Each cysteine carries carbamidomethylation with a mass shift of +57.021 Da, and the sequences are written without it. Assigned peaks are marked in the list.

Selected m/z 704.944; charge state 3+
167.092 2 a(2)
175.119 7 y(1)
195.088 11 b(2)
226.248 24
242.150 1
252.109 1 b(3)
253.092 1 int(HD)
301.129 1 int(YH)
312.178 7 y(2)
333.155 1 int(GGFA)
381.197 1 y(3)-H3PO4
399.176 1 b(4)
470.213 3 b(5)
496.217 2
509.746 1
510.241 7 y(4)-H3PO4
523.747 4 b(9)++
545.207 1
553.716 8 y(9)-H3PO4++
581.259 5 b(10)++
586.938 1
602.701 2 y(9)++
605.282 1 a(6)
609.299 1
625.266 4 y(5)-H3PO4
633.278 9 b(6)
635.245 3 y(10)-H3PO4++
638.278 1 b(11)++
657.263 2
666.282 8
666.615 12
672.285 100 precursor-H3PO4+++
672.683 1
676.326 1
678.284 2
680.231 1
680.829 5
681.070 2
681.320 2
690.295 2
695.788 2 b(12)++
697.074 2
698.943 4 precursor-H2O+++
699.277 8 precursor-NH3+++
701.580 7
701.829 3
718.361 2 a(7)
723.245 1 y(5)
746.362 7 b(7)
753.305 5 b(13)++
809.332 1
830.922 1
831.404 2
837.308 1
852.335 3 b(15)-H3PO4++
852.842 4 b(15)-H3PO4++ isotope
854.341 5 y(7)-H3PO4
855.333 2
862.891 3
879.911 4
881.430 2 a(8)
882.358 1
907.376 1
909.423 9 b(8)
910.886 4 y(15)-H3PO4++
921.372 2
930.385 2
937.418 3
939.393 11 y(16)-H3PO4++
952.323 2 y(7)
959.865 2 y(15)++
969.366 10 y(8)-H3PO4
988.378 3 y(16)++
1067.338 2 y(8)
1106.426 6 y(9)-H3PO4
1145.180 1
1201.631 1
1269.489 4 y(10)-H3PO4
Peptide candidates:
1. HGGFAYIYHDNDDES[+79.9663]HR (confidence 99%)
Mods: phosphorylation on S15
Calculated mass: 2111.8123 Da
Explained intensity: 72%
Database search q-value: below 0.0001
Measured neutral mass: 2111.810 Da
Residues the ladder does not order: E14-S15

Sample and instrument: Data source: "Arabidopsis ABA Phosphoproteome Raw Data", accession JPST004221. Sample source (organism): Arabidopsis thaliana. Phosphopeptides enriched by HAMMOC (hydroxy acid-modified metal oxide chromatography); label-free quantification by data-dependent acquisition on a Q Exactive. enzyme=trypsin. Run on Q Exactive, fragmented with HCD.